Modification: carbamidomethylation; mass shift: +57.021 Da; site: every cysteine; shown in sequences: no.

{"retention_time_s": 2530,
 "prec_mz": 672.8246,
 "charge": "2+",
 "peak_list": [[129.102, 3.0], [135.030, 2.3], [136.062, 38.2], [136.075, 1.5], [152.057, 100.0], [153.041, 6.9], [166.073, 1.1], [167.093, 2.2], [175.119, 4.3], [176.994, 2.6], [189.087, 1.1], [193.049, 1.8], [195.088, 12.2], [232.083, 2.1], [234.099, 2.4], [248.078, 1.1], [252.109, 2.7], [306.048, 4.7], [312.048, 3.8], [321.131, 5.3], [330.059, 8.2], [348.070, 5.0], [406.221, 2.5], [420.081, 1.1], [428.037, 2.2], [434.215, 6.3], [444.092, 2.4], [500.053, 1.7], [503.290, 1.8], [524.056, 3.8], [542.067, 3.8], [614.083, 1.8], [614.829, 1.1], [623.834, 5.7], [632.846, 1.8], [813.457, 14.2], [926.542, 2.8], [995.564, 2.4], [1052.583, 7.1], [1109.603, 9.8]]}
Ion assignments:
m/z 175.119: y(1) +R
m/z 503.290: y(4) +SQL
m/z 813.457: y(7) +PNV
m/z 926.542: y(8) +L
m/z 195.088: b(2) +HG
m/z 252.109: b(3) +G
m/z 995.564: y(9)-H3PO4
m/z 1052.583: y(10)-H3PO4
m/z 1109.603: y(11)-H3PO4
m/z 234.099: b(3)-H2O
m/z 321.131: b(4)-H3PO4
m/z 434.215: b(5)-H3PO4
m/z 167.093: a(2)
m/z 623.834: parent-H3PO4^2
Call: HGGS[Phospho]LPNVSQLR (99%)
Chemical formula: C53H90N19O20P
Backbone bonds with an ion: 6 of 11
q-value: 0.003
Specificity: one end was not made by the enzyme
Residues whose order the peaks leave open: H1-G2, P6-V8, S9-L11

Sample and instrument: Sample from Mus musculus. CD11b+ bone marrow cells lysed in 8 M urea with phosphatase inhibitors; 110 µg protein trypsin-digested; desalting and TiO2 phosphopeptide enrichment on AssayMAP Bravo; nanoLC (60 min gradient) on Q Exactive Plus, data-dependent top15. Sample conditions: material: CD11b+ myeloid bone marrow cells; genotype: Ptpn11 D61G heterozygous; time: 2 h; medium: serum-free medium; extract: TiO2-enriched phosphopeptides. Proteolysis was carried out with trypsin.